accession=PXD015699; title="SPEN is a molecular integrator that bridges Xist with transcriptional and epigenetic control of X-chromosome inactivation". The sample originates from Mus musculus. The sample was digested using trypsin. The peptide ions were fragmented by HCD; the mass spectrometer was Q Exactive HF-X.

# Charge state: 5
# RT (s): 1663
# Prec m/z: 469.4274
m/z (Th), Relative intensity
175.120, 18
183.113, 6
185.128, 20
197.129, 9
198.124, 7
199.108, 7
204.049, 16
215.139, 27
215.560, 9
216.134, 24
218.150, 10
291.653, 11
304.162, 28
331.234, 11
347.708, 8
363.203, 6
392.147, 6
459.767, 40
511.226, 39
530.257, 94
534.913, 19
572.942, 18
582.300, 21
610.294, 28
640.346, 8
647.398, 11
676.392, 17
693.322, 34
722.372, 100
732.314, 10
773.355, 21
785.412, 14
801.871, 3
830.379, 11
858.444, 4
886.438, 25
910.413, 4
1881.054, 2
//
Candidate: EGERGVIADRGSGTQHYPEER
Probability correct: 0.90
Could also be: none
Modifications: none
Chemical formula: C96H151N33O36
Monoisotopic mass: 2342.0999 Da
Share of listed intensity explained: 31%
Bond coverage: 6 of 20
Source protein: SAFB-like transcription modulator (Sltm, Q8CH25)
Position in protein: 928-948
Species: Mus musculus
Precursor neutral mass: 2342.101 Da
Order not shown by the fragments: E1-I7, A8-Q15, P18-E19
Fragment assignments:
* 175.120 = y1
* 304.162 = y2
* 530.257 = y4
* 534.913 = y14³⁺
* 610.294 = b6-H2O
* 693.322 = y5
* 801.871 = y14²⁺
* 830.379 = y6